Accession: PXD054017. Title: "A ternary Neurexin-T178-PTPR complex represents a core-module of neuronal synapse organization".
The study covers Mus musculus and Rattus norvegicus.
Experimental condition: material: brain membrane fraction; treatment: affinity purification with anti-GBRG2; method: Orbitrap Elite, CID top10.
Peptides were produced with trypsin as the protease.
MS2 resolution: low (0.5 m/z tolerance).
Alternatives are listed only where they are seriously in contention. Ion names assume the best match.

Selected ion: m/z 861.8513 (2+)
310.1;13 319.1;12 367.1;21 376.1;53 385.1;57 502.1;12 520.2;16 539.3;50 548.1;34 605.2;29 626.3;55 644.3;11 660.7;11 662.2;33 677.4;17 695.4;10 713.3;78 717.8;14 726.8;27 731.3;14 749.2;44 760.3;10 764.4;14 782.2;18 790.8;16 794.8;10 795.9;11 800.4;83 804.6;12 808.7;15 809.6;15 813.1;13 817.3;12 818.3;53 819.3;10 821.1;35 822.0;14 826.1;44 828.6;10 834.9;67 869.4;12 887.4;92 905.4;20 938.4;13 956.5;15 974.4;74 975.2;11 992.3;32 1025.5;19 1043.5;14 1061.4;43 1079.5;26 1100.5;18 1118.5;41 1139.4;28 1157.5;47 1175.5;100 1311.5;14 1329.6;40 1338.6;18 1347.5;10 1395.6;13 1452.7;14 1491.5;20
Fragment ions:
y(3) +SGR: 319.1
y(4) +G: 376.1
y(5) +Y: 539.3
y(6) +S: 626.3
y(7) +S: 713.3
y(8) +S: 800.4
y(9) +S: 887.4
y(10) +S: 974.4
y(11) +S: 1061.4
y(12) +G: 1118.5
y(13) +G: 1175.5
y(14) +Y: 1338.6
y(15) +G: 1395.6
y(16) +G: 1452.7
y(16)++: 726.8
y(17)++ +Q: 790.8
b(4): 385.1
b(5) +Y: 548.1
b(6) +G: 605.2
b(7) +G: 662.2
b(8) +S: 749.2
b(14): 1347.5
b(16) +GS: 1491.5
b(3)-H2O: 310.1
b(4)-H2O: 367.1
b(7)-H2O: 644.3
b(8)-H2O: 731.3
b(10)-H2O: 905.4
a(5): 520.2
y(10) iso1: 975.2
Candidate sequences:
1) (fo)-NQGGYGGSSSSSSYGSGR (probable)
Elemental formula: C67H99N23O31; Calculated monoisotopic mass: 1721.6877 Da; Matched intensity: 61%; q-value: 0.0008; Order not fixed by the main ion series: G17-R18